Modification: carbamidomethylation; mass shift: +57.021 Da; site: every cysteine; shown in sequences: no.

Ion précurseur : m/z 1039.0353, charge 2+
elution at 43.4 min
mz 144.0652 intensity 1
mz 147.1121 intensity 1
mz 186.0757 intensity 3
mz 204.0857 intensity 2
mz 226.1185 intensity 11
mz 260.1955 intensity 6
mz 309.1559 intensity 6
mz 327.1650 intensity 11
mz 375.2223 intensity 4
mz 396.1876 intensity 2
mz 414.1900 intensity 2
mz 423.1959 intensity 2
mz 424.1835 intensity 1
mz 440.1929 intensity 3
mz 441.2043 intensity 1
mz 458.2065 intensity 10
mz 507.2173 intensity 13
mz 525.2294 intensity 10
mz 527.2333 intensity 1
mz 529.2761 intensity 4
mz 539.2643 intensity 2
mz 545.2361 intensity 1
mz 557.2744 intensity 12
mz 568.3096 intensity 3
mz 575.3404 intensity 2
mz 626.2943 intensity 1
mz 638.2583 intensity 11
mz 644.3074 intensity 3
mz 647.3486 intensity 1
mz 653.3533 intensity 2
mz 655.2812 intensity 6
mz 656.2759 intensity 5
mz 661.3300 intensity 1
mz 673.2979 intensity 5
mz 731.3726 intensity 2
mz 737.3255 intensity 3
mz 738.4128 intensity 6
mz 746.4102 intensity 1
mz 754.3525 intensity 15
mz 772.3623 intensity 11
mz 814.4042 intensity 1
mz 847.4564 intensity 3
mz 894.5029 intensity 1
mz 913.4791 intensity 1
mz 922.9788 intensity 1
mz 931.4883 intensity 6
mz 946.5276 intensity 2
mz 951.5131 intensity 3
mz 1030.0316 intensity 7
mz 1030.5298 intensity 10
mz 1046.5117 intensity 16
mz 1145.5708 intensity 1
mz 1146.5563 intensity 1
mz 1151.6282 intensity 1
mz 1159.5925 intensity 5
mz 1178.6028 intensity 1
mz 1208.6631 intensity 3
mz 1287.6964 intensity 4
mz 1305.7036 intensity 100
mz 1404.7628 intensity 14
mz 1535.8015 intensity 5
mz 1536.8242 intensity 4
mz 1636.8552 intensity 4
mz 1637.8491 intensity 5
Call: QSPQTMVPGLSGGVYTVDIK
Estimated confidence: confident
Not ruled out: n/a
Precursor mass error: -0.0 ppm
Explained intensity: 73%
Backbone bonds with an ion: 13 of 19
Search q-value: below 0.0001
Neutral mass: 2076.056 Da
Order not shown by the fragments: Q1-S2, P3-Q4, L10-S11, G13-Y15, T16-V17
Assignments:
147.1121: y1
226.1185: int PQ
260.1955: y2
309.1559: int PQT-H2O
327.1650: int PQT
375.2223: y3
423.1959: b4-H2O
424.1835: b4-NH3
441.2043: b4
458.2065: int PQTM
525.2294: b5-NH3
557.2744: int PQTMV
575.3404: y5
653.3533: y13++
655.2812: b6-H2O
656.2759: b6-NH3
673.2979: b6
754.3525: b7-H2O
772.3623: b7
894.5029: y8
922.9788: y18-NH3++
931.4883: y18++
951.5131: y9
1030.0316: prec-H2O++
1030.5298: prec-NH3++
1151.6282: y11
1208.6631: y12
1287.6964: y13-H2O
1305.7036: y13
1404.7628: y14
1535.8015: y15
1636.8552: y16
1637.8491: y16 13C

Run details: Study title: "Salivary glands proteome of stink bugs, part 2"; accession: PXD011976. The sample was prepared from Nezara viridula. Sample conditions: material: salivary glands; sex and stage: mature female; extract: soluble protein extract, trypsin digest. The digestion used trypsin. Instrument of acquisition: Q Exactive Plus.